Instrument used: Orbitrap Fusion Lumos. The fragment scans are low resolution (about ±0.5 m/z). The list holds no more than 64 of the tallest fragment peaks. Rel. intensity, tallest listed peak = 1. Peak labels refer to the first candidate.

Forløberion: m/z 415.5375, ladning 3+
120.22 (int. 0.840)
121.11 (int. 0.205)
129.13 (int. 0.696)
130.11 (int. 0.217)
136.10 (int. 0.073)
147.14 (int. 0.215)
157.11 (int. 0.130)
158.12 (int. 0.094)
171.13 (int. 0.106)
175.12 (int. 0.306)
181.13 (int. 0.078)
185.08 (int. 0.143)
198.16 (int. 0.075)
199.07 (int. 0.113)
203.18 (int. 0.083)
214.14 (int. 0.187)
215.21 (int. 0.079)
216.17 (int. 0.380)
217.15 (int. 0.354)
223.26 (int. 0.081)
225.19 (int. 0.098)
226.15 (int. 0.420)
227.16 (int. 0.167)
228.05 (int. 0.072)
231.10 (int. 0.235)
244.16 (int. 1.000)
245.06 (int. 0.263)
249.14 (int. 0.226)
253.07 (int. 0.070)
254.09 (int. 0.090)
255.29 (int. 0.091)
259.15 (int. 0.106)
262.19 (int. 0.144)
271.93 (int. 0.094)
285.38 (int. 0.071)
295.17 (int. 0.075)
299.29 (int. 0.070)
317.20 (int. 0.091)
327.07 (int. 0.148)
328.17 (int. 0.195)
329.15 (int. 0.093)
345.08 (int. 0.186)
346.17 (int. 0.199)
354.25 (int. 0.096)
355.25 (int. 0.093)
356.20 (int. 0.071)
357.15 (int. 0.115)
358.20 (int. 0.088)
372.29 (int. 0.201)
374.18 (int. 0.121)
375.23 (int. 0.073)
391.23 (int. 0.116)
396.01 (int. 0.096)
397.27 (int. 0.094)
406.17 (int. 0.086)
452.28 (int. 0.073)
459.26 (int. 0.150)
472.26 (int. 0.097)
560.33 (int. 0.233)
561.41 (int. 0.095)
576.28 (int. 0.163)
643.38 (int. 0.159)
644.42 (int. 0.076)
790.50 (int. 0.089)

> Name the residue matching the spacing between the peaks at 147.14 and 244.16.
For a gap of 97.02, the match is proline (P), with residue mass 97.05.

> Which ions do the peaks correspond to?
mz,ion
147.14,y1
244.16,y2
372.29,y3
459.26,y4
560.33,y5
262.19,b2
391.23,b3
129.13,y1-H2O
226.15,y2-H2O
374.18,b3-NH3
354.25,y6++ or y3-H2O
120.22,F immonium
561.41,y5 isotope

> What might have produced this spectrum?
FNEFM[Oxidation]TSKPK
Assignment confidence: almost certain, 99%
Next best: -

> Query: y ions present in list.
y1, y2, y3, y4 and y5.

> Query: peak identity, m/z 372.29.
The peak at m/z 372.29 belongs to y3, i.e. the last 3 residues (KPK), charge 1+.